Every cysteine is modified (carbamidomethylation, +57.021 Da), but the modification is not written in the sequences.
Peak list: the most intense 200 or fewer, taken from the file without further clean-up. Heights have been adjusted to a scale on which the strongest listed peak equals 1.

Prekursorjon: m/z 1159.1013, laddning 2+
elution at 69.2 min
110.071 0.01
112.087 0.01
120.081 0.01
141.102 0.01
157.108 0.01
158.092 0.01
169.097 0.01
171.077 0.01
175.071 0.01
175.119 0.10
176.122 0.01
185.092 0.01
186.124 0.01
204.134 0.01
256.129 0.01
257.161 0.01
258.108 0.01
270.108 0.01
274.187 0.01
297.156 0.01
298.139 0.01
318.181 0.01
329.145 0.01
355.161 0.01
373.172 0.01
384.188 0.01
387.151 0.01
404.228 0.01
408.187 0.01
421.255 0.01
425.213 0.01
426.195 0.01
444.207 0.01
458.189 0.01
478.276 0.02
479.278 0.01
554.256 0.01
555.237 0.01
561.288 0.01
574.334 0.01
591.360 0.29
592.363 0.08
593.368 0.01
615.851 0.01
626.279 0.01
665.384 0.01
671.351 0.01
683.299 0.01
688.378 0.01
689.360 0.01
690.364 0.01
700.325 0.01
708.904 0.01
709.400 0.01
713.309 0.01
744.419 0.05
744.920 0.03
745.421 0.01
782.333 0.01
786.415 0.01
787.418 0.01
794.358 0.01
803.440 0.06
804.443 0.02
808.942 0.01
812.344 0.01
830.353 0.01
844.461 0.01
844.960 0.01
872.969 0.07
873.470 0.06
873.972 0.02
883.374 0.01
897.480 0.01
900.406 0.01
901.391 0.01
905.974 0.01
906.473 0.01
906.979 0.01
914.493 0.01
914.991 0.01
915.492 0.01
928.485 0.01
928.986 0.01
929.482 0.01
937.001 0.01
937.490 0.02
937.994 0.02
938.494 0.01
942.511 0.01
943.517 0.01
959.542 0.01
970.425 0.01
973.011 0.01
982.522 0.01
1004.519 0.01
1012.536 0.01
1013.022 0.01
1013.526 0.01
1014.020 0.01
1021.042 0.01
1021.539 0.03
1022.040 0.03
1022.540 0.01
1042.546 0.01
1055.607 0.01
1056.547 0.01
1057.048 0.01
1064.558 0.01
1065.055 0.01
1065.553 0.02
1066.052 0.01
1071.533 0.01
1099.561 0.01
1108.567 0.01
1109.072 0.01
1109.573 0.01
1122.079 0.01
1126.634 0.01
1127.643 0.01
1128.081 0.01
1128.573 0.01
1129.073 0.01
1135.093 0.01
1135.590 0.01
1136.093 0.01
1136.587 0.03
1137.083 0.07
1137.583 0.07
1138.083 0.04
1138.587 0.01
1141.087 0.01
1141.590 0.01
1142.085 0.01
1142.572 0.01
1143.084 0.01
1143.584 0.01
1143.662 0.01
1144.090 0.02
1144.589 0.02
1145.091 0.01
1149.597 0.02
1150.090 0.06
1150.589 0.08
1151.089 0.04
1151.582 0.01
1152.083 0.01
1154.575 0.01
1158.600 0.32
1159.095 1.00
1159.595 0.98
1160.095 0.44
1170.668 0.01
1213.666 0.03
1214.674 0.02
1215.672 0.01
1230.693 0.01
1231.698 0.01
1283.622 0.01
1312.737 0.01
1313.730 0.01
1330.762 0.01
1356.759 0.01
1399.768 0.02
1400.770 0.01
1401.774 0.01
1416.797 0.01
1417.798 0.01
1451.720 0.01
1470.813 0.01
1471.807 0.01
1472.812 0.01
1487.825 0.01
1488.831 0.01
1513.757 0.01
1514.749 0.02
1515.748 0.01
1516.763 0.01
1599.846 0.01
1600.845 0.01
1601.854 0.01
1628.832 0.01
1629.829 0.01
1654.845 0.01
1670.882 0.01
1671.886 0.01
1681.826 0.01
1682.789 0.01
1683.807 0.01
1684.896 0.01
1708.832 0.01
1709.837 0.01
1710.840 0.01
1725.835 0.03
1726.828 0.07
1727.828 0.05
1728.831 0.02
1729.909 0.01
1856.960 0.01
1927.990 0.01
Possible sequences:
#1 TSSPAQGAEASVSALRPDLGFVR with an M+1 precursor - 0.85
Modifications: none; Elemental formula: C99H162N30O34; Monoisotopic mass: 2315.1870 Da; Organism: Homo sapiens; Neutral mass: 2316.188 Da (M+1 peak)
Fragment ions:
ion	m/z
R-NH3 immonium	112.087
F immonium	120.081
PA-CO internal	141.102
y1-H2O	157.108
y1-NH3	158.092
PA internal	169.097
b2-H2O	171.077
SS internal	175.071
y1	175.119
y1+i	176.122
SP internal	185.092
SPA internal	256.129
y2-NH3	257.161
b3-H2O	258.108
y2	274.187
PAQ internal	297.156
LGF internal	318.181
GAEA internal	329.145
b4-H2O	355.161
b4	373.172
SPAQ internal	384.188
y3-NH3	404.228
y3	421.255
PAQGA internal	425.213
b5-H2O	426.195
b5	444.207
y4	478.276
y4+i	479.278
b6-H2O	554.256
b6-NH3	555.237
y5-NH3	574.334
y5	591.360
y5+i	592.363
y5+2i	593.368
y11^2	615.851
y12^2	665.384
b8-NH3	683.299
y6-H2O	688.378
y6-NH3	689.360
y6-NH3+i	690.364
b8	700.325
y13^2	708.904
y13^2+i	709.400
y14^2	744.419
y14^2+i	744.920
y14^2+2i	745.421
y7-NH3	786.415
y7-NH3+i	787.418
y7	803.440
y7+i	804.443
y15^2	808.942
b9-NH3	812.344
y16^2	844.461
y16^2+i	844.960
y17^2	872.969
y17^2+i	873.470
y17^2+2i	873.972
b10-NH3	883.374
b10	900.406
y18-NH3^2	928.485
y18-NH3^2+i	928.986
y18-NH3^2+2i	929.482
y18^2	937.001
y8-NH3	942.511
y8-NH3+i	943.517
y8	959.542
y20-NH3^2	1012.536
y20^2	1021.042
y20^2+i	1021.539
y20^2+2i	1022.040
y20^2+3i	1022.540
y9-NH3	1055.607
y21^2	1064.558
y21^2+i	1065.055
y21^2+2i	1065.553
y21^2+3i	1066.052
y22-NH3^2	1099.561
y10-NH3	1126.634
y10-NH3+i	1127.643
y10	1143.662
precursor-H2O^2	1149.597
precursor-NH3^2	1150.090
precursor-NH3^2+i	1150.589
precursor-NH3^2+2i	1151.089
precursor-NH3^2+3i	1151.582
precursor^2	1158.600
precursor^2+i	1159.095
precursor^2+2i	1159.595
precursor^2+3i	1160.095
y11-NH3	1213.666
y11-NH3+i	1214.674
y11-NH3+2i	1215.672
y11	1230.693
y11+i	1231.698
y12-NH3	1312.737
y12-NH3+i	1313.730
y13-NH3	1399.768
y13-NH3+i	1400.770
y13-NH3+2i	1401.774
y13	1416.797
y13+i	1417.798
y14-NH3	1470.813
y14-NH3+i	1471.807
y14-NH3+2i	1472.812
y14	1487.825
y14+i	1488.831
b16	1513.757
b16+i	1514.749
b16+2i	1515.748
b16+3i	1516.763
y15-NH3	1599.846
y15-NH3+i	1600.845
y15-NH3+2i	1601.854
y16-NH3	1670.882
y16-NH3+i	1671.886
b18	1725.835
b18+i	1726.828
b18+2i	1727.828
b18+3i	1728.831

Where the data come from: organism=Homo sapiens. Experimental condition: clinical group: histologically normal; time: adult; material: frontal cortex; extract: basic reversed-phase peptide fractionation; method: basic reversed-phase fractionation, LTQ Orbitrap Elite; fraction: 14. Proteins were cut into peptides with trypsin. Fragmentation: HCD.